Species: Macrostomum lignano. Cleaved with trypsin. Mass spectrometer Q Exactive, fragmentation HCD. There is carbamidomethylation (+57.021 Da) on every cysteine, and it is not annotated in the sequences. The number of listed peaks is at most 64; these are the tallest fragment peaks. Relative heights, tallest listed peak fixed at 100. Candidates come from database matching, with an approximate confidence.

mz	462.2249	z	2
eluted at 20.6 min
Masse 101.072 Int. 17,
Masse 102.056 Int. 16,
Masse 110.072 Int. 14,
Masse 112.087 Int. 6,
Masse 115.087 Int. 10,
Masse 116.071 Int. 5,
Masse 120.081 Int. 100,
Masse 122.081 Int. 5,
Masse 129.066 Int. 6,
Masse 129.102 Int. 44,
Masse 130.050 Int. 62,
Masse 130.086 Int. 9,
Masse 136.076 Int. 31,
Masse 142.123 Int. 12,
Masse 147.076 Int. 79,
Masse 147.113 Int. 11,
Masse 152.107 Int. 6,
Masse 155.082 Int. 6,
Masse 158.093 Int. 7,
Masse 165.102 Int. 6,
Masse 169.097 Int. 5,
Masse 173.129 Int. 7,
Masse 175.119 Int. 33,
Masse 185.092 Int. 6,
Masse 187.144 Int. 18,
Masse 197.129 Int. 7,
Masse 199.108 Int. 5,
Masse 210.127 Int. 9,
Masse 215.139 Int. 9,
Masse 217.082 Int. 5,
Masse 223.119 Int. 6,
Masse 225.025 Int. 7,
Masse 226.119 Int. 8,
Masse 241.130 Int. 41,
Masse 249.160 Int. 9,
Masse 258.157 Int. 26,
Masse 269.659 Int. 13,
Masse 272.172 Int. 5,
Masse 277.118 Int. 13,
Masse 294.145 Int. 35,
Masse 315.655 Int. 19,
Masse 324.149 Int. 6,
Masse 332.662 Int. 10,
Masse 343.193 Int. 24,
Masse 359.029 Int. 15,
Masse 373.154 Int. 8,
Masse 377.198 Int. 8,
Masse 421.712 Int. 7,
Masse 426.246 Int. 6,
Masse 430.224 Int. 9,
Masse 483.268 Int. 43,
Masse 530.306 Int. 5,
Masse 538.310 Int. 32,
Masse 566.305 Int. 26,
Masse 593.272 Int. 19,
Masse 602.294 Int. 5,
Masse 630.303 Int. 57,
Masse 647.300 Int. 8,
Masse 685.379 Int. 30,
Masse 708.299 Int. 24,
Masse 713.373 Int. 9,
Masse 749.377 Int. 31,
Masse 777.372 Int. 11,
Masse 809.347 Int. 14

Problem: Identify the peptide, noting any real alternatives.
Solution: TRPAGM(+15.99)FQ (confident)

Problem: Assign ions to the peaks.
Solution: y1 (147.076), y2 (294.145), b2 (258.157), b4 (426.246), b5 (483.268), b6 (630.303), b6²⁺ (315.655), b7 (777.372), y1-H2O (129.066), y1-NH3 (130.050), y2-NH3 (277.118), y6-CH4SO (602.294), b2-NH3 (241.130), b6-CH4SO (566.305), b7-CH4SO (713.373), a7 (749.377), parent-CH4SO²⁺ (430.224), int PA (169.097), int PAG (226.119), int PAGM(+15.99) (373.154), immonium Q (101.072), immonium R-NH3 (112.087), immonium F (120.081)

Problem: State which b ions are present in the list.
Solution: b2, b4, b5, b6 and b7.

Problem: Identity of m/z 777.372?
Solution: That peak, m/z 777.372, is b7: the first 7 residues (TRPAGMF), charge 1+.